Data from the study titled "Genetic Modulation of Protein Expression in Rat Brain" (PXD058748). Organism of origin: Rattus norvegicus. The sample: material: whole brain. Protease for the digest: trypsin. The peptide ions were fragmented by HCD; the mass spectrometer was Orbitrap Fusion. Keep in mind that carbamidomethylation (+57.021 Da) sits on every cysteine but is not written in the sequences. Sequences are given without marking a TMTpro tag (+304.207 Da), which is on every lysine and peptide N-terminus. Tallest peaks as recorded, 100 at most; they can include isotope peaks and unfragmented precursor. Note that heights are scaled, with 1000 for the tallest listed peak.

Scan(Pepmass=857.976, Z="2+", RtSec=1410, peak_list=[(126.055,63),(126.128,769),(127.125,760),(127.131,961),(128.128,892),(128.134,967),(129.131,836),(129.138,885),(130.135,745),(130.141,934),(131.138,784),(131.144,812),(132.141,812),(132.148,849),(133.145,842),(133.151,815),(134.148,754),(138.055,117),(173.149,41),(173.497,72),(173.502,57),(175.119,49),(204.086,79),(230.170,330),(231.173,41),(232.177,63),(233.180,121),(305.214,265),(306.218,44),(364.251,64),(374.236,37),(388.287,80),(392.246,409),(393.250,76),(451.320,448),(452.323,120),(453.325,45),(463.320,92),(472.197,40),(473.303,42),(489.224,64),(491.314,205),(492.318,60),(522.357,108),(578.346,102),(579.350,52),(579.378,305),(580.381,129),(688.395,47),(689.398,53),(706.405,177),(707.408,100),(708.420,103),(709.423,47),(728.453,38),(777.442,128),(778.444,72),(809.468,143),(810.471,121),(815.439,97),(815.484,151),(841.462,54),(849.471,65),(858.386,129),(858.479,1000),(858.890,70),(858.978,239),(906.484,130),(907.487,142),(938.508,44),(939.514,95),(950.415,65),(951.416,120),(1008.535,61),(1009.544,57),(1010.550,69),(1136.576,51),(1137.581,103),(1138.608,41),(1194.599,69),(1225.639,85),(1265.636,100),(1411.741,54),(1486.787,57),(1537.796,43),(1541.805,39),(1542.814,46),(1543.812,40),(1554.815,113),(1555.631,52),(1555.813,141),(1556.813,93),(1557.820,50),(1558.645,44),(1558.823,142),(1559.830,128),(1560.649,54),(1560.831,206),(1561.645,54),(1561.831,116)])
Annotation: reporter ion at 126.128; reporter ion at 127.125; reporter ion at 127.131; reporter ion at 128.128; reporter ion at 128.134; reporter ion at 129.131; reporter ion at 129.138; reporter ion at 130.135; reporter ion at 130.141; reporter ion at 131.138; reporter ion at 131.144; reporter ion at 132.141; reporter ion at 132.148; reporter ion at 133.145; reporter ion at 133.151; reporter ion at 134.148; whole tag at 305.214; whole tag isotope at 306.218; a1 at 364.251; b1 at 392.246; b1 isotope at 393.250; y1 at 451.320; y1 isotope at 452.323; y1 2nd isotope at 453.325; a2 at 463.320; b2-H2O at 473.303; b2 at 491.314; b2 isotope at 492.318; y2 at 522.357; b3 at 578.346; b3 isotope at 579.350; y3 at 579.378; y3 isotope at 580.381; b4-H2O at 688.395; b4 at 706.405; b4 isotope at 707.408; y4 at 708.420; y4 isotope at 709.423; b5 at 777.442; b5 isotope at 778.444; y5 at 809.468; y5 isotope at 810.471; b6 at 906.484; b6 isotope at 907.487; y6 at 938.508; b8 at 1136.576
Likeliest peptide: SVSQAETEGAK
Reliability: 0.99
Elemental formula: C60[13C]14H125N15[15N]4O26
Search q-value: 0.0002
From protein: GRIP and coiled-coil domain-containing protein 2 (Gcc2, D3ZZL9)
Position in protein: 1329-1339
Taxon: Rattus norvegicus
Residues the ladder does not order: none